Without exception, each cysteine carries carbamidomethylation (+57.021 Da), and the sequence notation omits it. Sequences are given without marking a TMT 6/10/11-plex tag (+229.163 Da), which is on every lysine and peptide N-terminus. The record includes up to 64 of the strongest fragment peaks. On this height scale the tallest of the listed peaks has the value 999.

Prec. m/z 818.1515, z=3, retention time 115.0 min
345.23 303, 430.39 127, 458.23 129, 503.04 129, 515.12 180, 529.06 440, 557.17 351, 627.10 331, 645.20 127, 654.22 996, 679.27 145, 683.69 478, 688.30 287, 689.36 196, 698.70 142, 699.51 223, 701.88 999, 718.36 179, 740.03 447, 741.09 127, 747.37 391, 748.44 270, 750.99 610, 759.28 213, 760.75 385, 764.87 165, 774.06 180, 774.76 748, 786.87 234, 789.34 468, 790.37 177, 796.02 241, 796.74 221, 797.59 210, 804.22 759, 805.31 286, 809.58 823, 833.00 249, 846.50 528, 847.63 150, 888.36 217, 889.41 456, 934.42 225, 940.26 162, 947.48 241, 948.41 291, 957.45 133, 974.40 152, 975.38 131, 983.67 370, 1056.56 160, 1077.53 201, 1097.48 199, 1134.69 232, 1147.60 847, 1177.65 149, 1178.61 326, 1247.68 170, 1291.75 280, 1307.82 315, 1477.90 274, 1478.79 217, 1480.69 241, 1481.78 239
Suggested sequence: AATLLHGYPVLLQGPTSAGK
Estimated confidence: 90%
Modified residues: only the fixed ones
Theoretical neutral mass: 2451.4255 Da
Share of listed intensity explained: 24%
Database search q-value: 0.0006
Protein match: AAA ATPase midasin (PAPYR_4090, A0ABQ8UKG5)
Protein positions: 1114-1133
Organism: Paratrimastix pyriformis
Measured neutral mass: 2451.433 Da
Interpreted peaks: 529.06 is b8^2; 627.10 is b10^2; 683.69 is b11^2; 699.51 is b5; 718.36 is y19^3; 740.03 is b12^2; 789.34 is y6; 790.37 is y6 M+1; 804.22 is b13^2; 846.50 is y7; 847.63 is y7 M+1; 934.42 is y16^2; 957.45 is y8-NH3; 974.40 is y8; 1056.56 is b8

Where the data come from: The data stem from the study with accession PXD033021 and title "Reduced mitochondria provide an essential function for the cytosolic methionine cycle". The sample under study is from Paratrimastix pyriformis. Conditions of this sample: material: cells; tmt channels: differential centrifugation subcellular fractions (LOPIT). Protease for the digest: trypsin. The instrument in this experiment was Orbitrap Fusion; ions were fragmented by CID. The fragment scans are low resolution (about ±0.5 m/z).